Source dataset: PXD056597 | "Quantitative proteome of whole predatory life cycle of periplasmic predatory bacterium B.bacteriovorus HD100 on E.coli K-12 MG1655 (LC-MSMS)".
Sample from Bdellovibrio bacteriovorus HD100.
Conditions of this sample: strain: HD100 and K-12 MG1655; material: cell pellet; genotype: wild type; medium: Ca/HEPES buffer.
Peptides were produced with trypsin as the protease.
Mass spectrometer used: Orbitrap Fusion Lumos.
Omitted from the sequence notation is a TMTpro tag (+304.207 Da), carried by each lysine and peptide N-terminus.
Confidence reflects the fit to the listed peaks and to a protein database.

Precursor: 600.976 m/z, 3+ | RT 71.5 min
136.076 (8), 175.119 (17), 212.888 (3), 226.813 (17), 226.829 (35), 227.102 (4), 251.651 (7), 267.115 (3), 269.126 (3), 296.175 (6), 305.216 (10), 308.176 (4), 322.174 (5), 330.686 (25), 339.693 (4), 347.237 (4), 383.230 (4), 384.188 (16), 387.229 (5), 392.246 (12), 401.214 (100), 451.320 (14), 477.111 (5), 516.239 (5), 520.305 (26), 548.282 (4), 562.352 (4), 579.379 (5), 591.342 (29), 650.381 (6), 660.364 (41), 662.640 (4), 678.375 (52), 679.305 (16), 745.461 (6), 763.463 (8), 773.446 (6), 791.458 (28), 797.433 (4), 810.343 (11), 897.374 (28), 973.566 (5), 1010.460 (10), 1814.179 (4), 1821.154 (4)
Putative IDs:
1. SQASLLSMYDPER, almost certain
Mods: only the fixed ones
Elemental formula: C71[13C]7H126N18[15N]2O26S
Theoretical neutral mass: 1799.9048 Da
Intensity explained: 71%
Source protein: Molybdopterin oxidoreductase, iron-sulfur binding subunit (hmoA, Q6MML9)
Precursor neutral mass: 1799.906 Da
Order not fixed by the main ion series: P11-E12
Labelled peaks:
mz,ion
175.119,y1
401.214,y3
516.239,y4
679.305,y5
810.343,y6
897.374,y7
1010.460,y8
392.246,b1
520.305,b2
591.342,b3
678.375,b4
791.458,b5
384.188,y3-NH3
660.364,b4-H2O
773.446,b5-H2O
973.566,b7-H2O
650.381,a4
763.463,a5
227.102,internal-PE
136.076,imm. Y
305.216,intact tag